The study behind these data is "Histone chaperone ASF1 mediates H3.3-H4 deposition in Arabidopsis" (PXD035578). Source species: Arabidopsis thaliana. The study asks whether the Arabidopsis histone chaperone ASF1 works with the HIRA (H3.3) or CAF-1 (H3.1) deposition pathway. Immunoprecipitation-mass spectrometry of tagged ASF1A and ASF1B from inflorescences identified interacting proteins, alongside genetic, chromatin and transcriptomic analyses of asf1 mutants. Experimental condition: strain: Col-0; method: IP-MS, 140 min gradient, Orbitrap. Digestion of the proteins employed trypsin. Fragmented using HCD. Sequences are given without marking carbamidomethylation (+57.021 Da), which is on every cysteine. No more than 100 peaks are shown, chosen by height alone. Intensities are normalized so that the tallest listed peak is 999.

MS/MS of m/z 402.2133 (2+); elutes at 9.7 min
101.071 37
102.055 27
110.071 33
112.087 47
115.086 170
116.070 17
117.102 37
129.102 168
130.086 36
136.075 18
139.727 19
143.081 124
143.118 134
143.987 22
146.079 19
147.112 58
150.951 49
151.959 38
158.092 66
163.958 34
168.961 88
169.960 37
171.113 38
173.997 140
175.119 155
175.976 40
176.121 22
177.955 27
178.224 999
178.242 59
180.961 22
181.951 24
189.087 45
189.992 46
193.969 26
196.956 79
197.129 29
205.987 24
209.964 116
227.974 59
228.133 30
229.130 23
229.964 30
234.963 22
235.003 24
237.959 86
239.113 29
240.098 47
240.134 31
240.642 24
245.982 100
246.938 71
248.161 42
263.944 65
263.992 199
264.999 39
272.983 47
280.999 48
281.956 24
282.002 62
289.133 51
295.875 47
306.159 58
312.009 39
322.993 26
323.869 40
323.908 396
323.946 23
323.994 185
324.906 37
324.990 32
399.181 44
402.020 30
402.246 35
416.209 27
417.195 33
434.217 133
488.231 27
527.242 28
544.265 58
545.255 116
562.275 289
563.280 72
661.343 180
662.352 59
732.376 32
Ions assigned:
mz,ion
101.071,immonium Q
112.087,immonium R-NH3
115.086,a2
143.081,b2
158.092,y1-NH3
175.119,y1
176.121,y1 13C
289.133,y2-NH3
306.159,y2
416.209,y3-H2O
417.195,y3-NH3
434.217,y3
544.265,y4-H2O
562.275,y4
563.280,y4 13C
661.343,y5
662.352,y5 13C
732.376,y6
Likeliest peptide: AAVQQMR (prob. 99%)
Modified residues: none
Chemical formula: C32H58N12O10S
Mass error: +0.1 ppm
Share of listed intensity explained: 25%
Backbone bonds with an ion: 6 of 6
Order taken from the database: none